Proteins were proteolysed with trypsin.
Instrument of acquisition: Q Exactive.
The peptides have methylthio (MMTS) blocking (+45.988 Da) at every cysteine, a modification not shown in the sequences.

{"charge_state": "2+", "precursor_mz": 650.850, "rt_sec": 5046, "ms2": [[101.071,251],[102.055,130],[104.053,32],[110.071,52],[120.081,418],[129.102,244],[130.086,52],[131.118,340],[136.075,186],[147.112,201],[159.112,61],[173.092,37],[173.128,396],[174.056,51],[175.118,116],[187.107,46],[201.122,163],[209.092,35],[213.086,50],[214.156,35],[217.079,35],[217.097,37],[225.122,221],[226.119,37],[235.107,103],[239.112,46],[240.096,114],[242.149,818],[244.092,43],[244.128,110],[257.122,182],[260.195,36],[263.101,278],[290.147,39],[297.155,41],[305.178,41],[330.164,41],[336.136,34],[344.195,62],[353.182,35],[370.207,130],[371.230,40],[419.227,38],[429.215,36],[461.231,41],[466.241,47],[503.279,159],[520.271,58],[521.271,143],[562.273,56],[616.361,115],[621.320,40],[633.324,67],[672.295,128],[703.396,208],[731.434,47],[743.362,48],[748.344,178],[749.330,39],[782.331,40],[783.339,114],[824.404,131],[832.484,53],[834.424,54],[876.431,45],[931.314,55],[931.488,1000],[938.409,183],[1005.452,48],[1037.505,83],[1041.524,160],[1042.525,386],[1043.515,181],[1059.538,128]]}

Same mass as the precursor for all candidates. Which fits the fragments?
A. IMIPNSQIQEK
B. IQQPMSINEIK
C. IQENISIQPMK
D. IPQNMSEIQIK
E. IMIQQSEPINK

Which one? B, IQQPMSINEIK. Compare the matched b and y ions: 1 for A, 10 for B, 3 for C, 3 for D and 1 for E.

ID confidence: 0.99
Fragment ions: 147.112 = y1 | 260.195 = y2 | 503.279 = y4 | 616.361 = y5 | 703.396 = y6 | 931.488 = y8 | 466.241 = y8^2 | 1059.538 = y9 | 242.149 = b2 | 370.207 = b3 | 129.102 = y1-H2O | 130.086 = y1-NH3 | 371.230 = y3-H2O | 1041.524 = y9-H2O | 1042.525 = y9-NH3 | 521.271 = y9-H2O^2 | 225.122 = b2-NH3 | 353.182 = b3-NH3 | 214.156 = a2 | 173.128 = int. SI-CO | 201.122 = int. SI | 226.119 = int. QP | 244.092 = int. NE | 257.122 = int. QQ | 429.215 = int. PMSI | 672.295 = int. PMSINE | 101.071 = Imm-Q | 102.055 = Imm-E | 104.053 = Imm-M